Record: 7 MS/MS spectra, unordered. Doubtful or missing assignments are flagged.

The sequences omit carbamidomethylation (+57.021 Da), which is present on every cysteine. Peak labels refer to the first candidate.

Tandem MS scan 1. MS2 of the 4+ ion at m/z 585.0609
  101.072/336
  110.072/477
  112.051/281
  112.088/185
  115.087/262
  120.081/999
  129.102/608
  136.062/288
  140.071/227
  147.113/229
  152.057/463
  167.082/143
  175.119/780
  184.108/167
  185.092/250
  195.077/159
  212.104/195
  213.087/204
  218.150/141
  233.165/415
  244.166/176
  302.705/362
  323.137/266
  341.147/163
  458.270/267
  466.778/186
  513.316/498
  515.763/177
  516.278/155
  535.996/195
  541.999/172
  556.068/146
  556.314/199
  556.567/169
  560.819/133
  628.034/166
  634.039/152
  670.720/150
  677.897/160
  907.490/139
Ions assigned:
| m/z | ion |
|---|---|
| 101.072 | a1 |
| 112.088 | R-NH3 immonium |
| 120.081 | F immonium |
| 175.119 | y1 |
| 212.104 | b2-H2O |
| 213.087 | b2-NH3 |
| 341.147 | b3-NH3 |
| 466.778 | y9-H3PO4^2+ |
| 513.316 | y5 |
| 515.763 | y9^2+ |
Potential peptides:
1. QTQFEIRPPPIPPRS[+79.9663]PVAAR (low)
Precursor neutral mass: 2336.214 Da

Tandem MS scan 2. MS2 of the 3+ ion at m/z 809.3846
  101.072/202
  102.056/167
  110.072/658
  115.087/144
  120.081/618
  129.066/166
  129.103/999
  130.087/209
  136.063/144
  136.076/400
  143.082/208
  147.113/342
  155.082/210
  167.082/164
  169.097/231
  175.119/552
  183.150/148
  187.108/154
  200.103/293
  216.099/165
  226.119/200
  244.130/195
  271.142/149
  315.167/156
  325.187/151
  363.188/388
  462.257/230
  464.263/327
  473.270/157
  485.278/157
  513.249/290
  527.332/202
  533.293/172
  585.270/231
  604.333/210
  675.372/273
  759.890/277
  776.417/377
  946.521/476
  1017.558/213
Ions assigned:
| m/z | ion |
|---|---|
| 129.103 | y1-H2O |
| 130.087 | y1-NH3 |
| 147.113 | y1 |
| 200.103 | int(AGA) |
| 244.130 | y2-H2O |
| 271.142 | int(AGAA) |
| 315.167 | int(TAAA) |
| 363.188 | y3 |
| 462.257 | y4 |
| 533.293 | y5 |
| 585.270 | b13-H3PO4^2+ |
| 604.333 | y6 |
| 675.372 | y7 |
| 776.417 | y8 |
| 946.521 | y10 |
| 1017.558 | y11 |
Potential peptides:
1. SMS[+79.9663]PSRGGDALAGAAAGITAAAVTDK (low)
2. S[+79.9663]MSPSRGGDALAGAAAGITAAAVTDK (very low)
3. SMSPS[+79.9663]RGGDALAGAAAGITAAAVTDK (very low)
Taxon: Neurospora crassa
Precursor neutral mass: 2425.132 Da

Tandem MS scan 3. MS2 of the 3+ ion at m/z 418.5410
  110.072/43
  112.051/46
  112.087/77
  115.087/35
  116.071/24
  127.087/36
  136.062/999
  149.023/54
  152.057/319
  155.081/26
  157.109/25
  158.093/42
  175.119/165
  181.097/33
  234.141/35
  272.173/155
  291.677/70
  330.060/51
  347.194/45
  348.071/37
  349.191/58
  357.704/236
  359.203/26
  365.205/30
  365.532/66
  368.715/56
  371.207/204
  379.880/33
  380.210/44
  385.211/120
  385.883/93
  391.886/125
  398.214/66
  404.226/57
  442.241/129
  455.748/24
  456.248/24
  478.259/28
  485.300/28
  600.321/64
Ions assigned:
| m/z | ion |
|---|---|
| 112.087 | R-NH3 immonium |
| 157.109 | y1-H2O |
| 158.093 | y1-NH3 |
| 175.119 | y1 |
| 349.191 | y7-NH3^2+ |
| 357.704 | y7^2+ |
| 359.203 | b3 |
| 385.883 | precursor-H3PO4^3+ |
| 404.226 | y4 |
| 442.241 | b4-H3PO4 |
| 455.748 | b9-H3PO4^2+ |
| 456.248 | b9-H3PO4^2+ iso1 |
| 600.321 | y6-NH3 |
Potential peptides:
1. RTTT[+79.9663]PGRGTAR (fairly high)
Error: -2.1 ppm
Share of listed intensity explained: 27%
Taxon: Neurospora crassa
Precursor neutral mass: 1252.601 Da
Order not shown by the fragments: R1-T3, P5-R7, G8-A10

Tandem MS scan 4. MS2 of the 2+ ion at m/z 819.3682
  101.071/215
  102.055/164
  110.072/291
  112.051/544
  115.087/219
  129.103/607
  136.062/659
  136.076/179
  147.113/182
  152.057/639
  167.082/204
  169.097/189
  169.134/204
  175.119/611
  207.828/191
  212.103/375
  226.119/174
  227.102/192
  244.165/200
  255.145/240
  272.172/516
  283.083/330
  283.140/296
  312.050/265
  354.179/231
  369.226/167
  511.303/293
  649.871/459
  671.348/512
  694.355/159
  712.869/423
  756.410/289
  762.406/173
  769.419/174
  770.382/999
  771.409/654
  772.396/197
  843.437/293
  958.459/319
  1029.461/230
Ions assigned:
| m/z | ion |
|---|---|
| 175.119 | y1 |
| 255.145 | y2-NH3 |
| 272.172 | y2 |
| 511.303 | y5-H3PO4 |
| 712.869 | y15-H3PO4^2+ |
| 770.382 | precursor-H3PO4^2+ |
| 1029.461 | b11 |
Potential peptides:
1. DGGGIRDSGVDVAS[+79.9663]PR (fairly high)
Error: +0.7 ppm
Share of listed intensity explained: 25%
Taxon: Neurospora crassa
Precursor neutral mass: 1636.722 Da
Order not shown by the fragments: D1-D11, V12-S14

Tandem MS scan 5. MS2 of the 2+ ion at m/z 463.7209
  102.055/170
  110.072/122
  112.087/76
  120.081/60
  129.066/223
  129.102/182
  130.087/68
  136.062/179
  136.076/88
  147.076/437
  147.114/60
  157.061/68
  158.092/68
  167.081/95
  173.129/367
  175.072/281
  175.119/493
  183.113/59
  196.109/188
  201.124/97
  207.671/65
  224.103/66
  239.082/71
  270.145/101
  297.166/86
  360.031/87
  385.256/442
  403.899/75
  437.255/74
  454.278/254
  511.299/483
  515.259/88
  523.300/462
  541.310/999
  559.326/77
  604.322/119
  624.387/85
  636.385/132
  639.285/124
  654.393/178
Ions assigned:
| m/z | ion |
|---|---|
| 112.087 | R-NH3 immonium |
| 147.076 | a2 |
| 157.061 | b2-H2O |
| 158.092 | y1-NH3 |
| 173.129 | int(SI-CO) |
| 175.072 | b2 |
| 175.119 | y1 |
| 183.113 | int(SI-H2O) |
| 201.124 | int(SI) |
| 270.145 | b3-H2O |
| 385.256 | y3 |
| 454.278 | y4-H3PO4 |
| 541.310 | y5-H3PO4 |
| 639.285 | y5 |
| 654.393 | y6-H3PO4 |
Potential peptides:
1. SSISS[+79.9663]PIR (fairly high)
Error: +0.3 ppm
Share of listed intensity explained: 54%
Taxon: Neurospora crassa
Precursor neutral mass: 925.427 Da
Order not shown by the fragments: S4-S5, P6-I7

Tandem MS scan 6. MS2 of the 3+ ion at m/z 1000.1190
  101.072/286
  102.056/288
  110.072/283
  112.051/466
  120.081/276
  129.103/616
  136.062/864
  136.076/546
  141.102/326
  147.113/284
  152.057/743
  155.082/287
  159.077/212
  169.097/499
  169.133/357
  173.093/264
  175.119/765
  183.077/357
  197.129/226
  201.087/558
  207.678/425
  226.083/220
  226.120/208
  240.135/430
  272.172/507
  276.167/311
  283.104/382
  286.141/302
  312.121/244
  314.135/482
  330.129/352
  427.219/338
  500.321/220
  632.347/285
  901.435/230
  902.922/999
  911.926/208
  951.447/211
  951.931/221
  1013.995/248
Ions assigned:
| m/z | ion |
|---|---|
| 101.072 | Q immonium |
| 102.056 | a1 |
| 173.093 | a2 |
| 175.119 | y1 |
| 183.077 | b2-H2O |
| 201.087 | b2 |
| 276.167 | y2 |
| 286.141 | int(VDA) |
| 312.121 | b3-H2O |
| 330.129 | b3 |
Potential peptides:
1. EAEVDAELPVEKTDVQEES[+79.9663]TSQVETR (low)
2. EAEVDAELPVEKTDVQEEST[+79.9663]SQVETR (very low)
3. EAEVDAELPVEKTDVQEESTS[+79.9663]QVETR (very low)
Precursor neutral mass: 2997.335 Da

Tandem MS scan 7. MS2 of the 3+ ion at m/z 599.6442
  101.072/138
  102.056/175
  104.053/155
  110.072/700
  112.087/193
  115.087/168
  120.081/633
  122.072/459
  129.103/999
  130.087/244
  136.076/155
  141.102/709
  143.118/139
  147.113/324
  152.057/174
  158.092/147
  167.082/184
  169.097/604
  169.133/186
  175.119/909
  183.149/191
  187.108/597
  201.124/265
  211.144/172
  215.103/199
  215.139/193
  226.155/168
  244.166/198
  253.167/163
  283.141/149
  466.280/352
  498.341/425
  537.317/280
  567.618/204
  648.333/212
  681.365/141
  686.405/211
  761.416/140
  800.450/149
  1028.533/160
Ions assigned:
| m/z | ion |
|---|---|
| 102.056 | E immonium |
| 112.087 | R-NH3 immonium |
| 158.092 | y1-NH3 |
| 175.119 | y1 |
| 226.155 | b2 |
| 648.333 | y5 |
| 761.416 | y6 |
Potential peptides:
1. KPTITAAS[+79.9663]SVISEKER (very low)
2. KPTITAASS[+79.9663]VISEKER (very low)
3. KPT[+79.9663]ITAASSVISEKER (very low)
4. KPTIT[+79.9663]AASSVISEKER (very low)
Taxon: Neurospora crassa
Precursor neutral mass: 1795.911 Da

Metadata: organism=Neurospora crassa. Digestion: trypsin. Instrument used: Q Exactive.